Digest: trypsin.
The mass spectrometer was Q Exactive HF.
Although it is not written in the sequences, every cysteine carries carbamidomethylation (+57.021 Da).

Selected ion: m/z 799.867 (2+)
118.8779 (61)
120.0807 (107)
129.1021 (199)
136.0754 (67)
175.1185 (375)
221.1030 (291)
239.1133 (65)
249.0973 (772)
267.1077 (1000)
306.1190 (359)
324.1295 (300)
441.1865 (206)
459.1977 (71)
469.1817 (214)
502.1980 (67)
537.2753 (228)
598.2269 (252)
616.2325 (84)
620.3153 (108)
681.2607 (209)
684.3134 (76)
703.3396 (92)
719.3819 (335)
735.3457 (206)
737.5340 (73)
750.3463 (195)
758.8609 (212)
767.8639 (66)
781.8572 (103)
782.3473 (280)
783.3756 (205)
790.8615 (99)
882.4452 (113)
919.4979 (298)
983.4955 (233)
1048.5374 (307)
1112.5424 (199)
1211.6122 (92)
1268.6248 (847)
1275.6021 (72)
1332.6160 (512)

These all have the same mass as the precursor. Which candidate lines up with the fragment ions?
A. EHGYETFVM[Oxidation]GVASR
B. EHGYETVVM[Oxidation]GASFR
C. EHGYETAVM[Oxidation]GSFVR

Answer: B
Count the b and y ions that match: 10 for A, 13 for B and 10 for C.

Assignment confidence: secure, 99%
Annotated peaks: 175.1185 = y1, 537.2753 = y5, 684.3134 = y6, 783.3756 = y7, 882.4452 = y8, 983.4955 = y9, 1112.5424 = y10, 1275.6021 = y11, 1332.6160 = y12, 735.3457 = y13++, 267.1077 = b2, 324.1295 = b3, 616.2325 = b5, 620.3153 = y6-CH4SO, 719.3819 = y7-CH4SO, 919.4979 = y9-CH4SO, 1048.5374 = y10-CH4SO, 1268.6248 = y12-CH4SO, 703.3396 = y13-CH4SO++, 249.0973 = b2-H2O, 306.1190 = b3-H2O, 469.1817 = b4-H2O, 598.2269 = b5-H2O, 239.1133 = a2, 767.8639 = precursor-CH4SO++, 790.8615 = precursor-H2O++, 120.0807 = Imm-F, 136.0754 = Imm-Y